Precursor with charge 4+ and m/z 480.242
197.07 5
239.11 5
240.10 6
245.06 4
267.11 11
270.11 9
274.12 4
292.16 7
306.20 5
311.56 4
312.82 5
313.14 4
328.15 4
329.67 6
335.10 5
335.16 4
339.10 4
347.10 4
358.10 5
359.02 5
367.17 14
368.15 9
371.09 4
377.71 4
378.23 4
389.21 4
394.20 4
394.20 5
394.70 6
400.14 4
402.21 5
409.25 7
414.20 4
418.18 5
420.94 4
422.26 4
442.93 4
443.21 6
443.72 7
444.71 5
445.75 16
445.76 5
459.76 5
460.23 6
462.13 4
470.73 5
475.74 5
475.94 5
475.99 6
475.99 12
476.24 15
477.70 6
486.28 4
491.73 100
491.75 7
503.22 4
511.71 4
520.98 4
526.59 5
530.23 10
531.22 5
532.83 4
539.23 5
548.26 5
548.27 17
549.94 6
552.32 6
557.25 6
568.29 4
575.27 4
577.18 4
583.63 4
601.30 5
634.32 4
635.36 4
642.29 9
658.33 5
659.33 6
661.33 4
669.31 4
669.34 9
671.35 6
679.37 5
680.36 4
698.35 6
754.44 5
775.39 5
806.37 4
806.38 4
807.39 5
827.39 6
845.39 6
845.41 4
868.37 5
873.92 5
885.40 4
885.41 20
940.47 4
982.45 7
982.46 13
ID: QQQYKFLPSELRDEH [0.90]
PTMs: none | Formula: C85H128N24O27 | Monoisotopic mass: 1916.9381 Da | Share of listed intensity explained: 47% | Bonds covered: 5 of 14 | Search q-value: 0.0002 | Residues whose order the peaks leave open: Q1-F6, S9-E10, L11-R12, D13-H15
Fragment matches: 239.11 b2-H2O; 240.10 b2-NH3; 267.11 y2-H2O; 292.16 YK internal; 328.15 y8+++; 329.67 b5-H2O++; 335.16 y5++; 367.17 b3-H2O; 368.15 b3-NH3; 400.14 y3; 443.21 y7++; 460.23 b7-NH3++; 475.74 prec-H2O++++; 475.99 prec-NH3++++; 475.99 prec-H2O++++ M+1; 476.24 prec-H2O++++ M+2; 491.73 y8++; 530.23 b4-H2O; 531.22 b4-NH3; 539.23 y4-NH3; 548.27 y9++; 552.32 YKFL internal; 658.33 b5-H2O; 669.34 y5; 806.38 b6-NH3; 868.37 y7-NH3; 885.41 y7; 982.46 y8

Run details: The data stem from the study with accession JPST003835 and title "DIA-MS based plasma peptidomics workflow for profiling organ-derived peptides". Sampled organism(s): Mus musculus. Sample conditions: material: kidney; extract: endogenous peptide extract. Which protease was used? None; the peptides were measured undigested. Which instrument? timsTOF HT.